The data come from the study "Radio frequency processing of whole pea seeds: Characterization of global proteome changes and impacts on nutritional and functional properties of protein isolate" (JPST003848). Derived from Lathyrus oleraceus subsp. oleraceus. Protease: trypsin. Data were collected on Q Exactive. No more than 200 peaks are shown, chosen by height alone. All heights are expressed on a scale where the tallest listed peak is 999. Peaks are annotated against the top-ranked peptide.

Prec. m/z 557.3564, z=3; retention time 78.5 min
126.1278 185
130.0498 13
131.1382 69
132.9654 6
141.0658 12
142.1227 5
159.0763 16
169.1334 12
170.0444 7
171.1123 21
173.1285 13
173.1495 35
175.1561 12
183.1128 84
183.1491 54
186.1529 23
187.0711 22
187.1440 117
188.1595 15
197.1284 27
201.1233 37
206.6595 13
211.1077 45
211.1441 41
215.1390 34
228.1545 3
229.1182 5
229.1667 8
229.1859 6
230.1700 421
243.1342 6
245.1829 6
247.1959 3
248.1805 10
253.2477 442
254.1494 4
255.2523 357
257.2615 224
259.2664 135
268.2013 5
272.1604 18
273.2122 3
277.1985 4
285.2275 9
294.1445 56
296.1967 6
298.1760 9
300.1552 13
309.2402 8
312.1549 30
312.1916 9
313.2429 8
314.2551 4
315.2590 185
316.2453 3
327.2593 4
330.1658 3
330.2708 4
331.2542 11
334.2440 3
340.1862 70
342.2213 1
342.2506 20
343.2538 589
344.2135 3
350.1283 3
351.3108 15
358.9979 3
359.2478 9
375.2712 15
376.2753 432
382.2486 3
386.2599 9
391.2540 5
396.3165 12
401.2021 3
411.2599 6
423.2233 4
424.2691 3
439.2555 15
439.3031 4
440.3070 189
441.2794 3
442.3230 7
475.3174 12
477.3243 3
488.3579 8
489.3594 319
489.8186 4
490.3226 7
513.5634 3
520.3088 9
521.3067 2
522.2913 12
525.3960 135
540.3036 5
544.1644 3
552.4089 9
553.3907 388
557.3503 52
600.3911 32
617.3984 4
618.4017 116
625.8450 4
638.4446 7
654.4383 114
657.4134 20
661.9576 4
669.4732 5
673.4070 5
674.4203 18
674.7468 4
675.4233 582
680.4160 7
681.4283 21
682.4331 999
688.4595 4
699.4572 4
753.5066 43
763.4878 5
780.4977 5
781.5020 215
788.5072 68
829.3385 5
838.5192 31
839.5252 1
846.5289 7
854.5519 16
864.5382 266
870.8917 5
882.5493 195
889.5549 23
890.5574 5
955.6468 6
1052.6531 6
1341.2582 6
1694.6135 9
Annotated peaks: {"126.1278": "reporter", "131.1382": "reporter", "159.0763": "int(GE-CO)", "171.1123": "int(IG)", "173.1285": "int(VT-CO)", "183.1128": "int(VT-H2O)", "183.1491": "int(PI-CO)", "187.0711": "int(GE)", "187.1440": "int(TI-CO)", "197.1284": "int(TI-H2O)", "201.1233": "int(VT)", "211.1077": "int(EV-H2O)", "211.1441": "int(PI)", "215.1390": "int(TI)", "229.1182": "int(EV)", "230.1700": "intact tag", "243.1342": "int(IE)", "245.1829": "y(2)++", "254.1494": "int(TIG-H2O)", "272.1604": "int(TIG)", "300.1552": "int(IGE)", "312.1549": "int(EVT-H2O)", "315.2590": "a(1)", "330.1658": "int(EVT)", "340.1862": "int(PIE)", "343.2538": "b(1)", "359.2478": "y(1)-NH3", "376.2753": "y(1)", "401.2021": "int(TIGE)", "439.2555": "int(PIEV)", "440.3070": "b(2)", "489.3594": "y(2)", "525.3960": "a(3)", "540.3036": "int(PIEVT)", "553.3907": "b(3)", "557.3503": "precursor+++", "600.3911": "y(3)-H2O", "618.4017": "y(3)", "654.4383": "a(4)", "657.4134": "y(4)-H2O", "675.4233": "y(4)", "682.4331": "b(4)", "753.5066": "a(5)", "763.4878": "b(5)-H2O", "781.5020": "b(5)", "788.5072": "y(5)", "854.5519": "a(6)", "864.5382": "b(6)-H2O", "882.5493": "b(6)", "889.5549": "y(6)", "890.5574": "y(6) M+1", "1052.6531": "b(8)"}
Potential peptides: {"(tmt)-LPIEVTIGELK(tmt)": 0.99}
Elemental formula: C72[13C]8H138N14[15N]2O21; Calculated mass: 1669.0432 Da; Precursor error: +2.5 ppm; Share of listed intensity explained: 78%; Bonds covered: 10 of 10; Observed mass: 1669.047 Da; Residues the ladder does not order: none